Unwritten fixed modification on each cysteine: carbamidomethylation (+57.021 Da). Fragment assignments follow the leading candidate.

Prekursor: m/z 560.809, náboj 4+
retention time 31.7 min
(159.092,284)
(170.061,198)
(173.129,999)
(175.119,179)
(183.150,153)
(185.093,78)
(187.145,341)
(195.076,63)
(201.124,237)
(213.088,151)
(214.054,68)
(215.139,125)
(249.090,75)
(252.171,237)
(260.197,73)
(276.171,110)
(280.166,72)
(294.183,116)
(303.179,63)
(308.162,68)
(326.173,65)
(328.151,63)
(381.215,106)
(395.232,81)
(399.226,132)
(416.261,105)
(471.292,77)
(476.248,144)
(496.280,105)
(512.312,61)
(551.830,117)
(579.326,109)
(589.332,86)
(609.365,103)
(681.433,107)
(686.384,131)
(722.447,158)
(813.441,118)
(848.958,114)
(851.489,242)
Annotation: a2 at 173.129; b2 at 201.124; y2 at 260.197; int. PLTS at 399.226; y15^2 at 813.441; y16^2 at 848.958
Possible peptides:
- SLETIAGGFAHEVRNPLTSIK	tentative, 60%
- anything else	tentative, 40%
Precursor neutral mass: 2239.207 Da

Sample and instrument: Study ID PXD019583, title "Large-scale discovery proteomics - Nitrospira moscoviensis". The biological source of the sample is Nitrospira moscoviensis. Sample conditions: strain: M-1; genome: NZ_CP011801.1; material: cells; medium: NOB mineral salts medium with nitrite; setting: membrane bioreactor, steady state; extract: membrane protein fraction (DDM solubilised). Digestion of the proteins employed trypsin. Run on Q Exactive.